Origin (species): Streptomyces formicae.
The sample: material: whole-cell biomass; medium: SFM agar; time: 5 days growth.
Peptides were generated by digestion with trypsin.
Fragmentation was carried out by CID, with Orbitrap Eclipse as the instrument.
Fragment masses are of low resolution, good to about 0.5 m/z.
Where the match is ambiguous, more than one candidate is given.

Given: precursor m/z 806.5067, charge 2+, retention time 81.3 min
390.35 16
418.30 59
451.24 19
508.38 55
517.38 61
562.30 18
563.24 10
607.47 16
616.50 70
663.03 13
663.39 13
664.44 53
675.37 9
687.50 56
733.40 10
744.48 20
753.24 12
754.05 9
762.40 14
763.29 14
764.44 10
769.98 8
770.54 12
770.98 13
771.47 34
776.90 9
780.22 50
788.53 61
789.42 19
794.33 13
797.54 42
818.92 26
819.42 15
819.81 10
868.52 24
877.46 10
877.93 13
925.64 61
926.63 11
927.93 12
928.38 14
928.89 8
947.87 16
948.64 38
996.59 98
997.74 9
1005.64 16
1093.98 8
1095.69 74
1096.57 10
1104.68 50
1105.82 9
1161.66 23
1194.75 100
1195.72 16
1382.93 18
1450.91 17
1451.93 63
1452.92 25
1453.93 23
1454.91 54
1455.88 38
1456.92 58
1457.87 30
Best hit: (tmtpro)-IVVAGGFGVGK(tmtpro)
Estimated confidence: confident, 99%
PTMs: a TMTpro tag on the N-terminus and a TMTpro tag on K11; Elemental formula: C63[13C]14H128N14[15N]4O18; Explained intensity: 55%; Measured neutral mass: 1610.999 Da
Ion assignments:
- a1, 390.35
- b1, 418.30
- y1, 451.24
- y2, 508.38
- b2, 517.38
- y3, 607.47
- b3, 616.50
- y4, 664.44
- b4, 687.50
- b5, 744.48
- precursor-H2O^2+, 797.54
- y6, 868.52
- y7, 925.64
- y7 isotope, 926.63
- b7, 948.64
- y8, 996.59
- y8 isotope, 997.74
- b8, 1005.64
- y9, 1095.69
- y9 isotope, 1096.57
- b9, 1104.68
- b9 isotope, 1105.82
- b10, 1161.66
- y10, 1194.75
- y10 isotope, 1195.72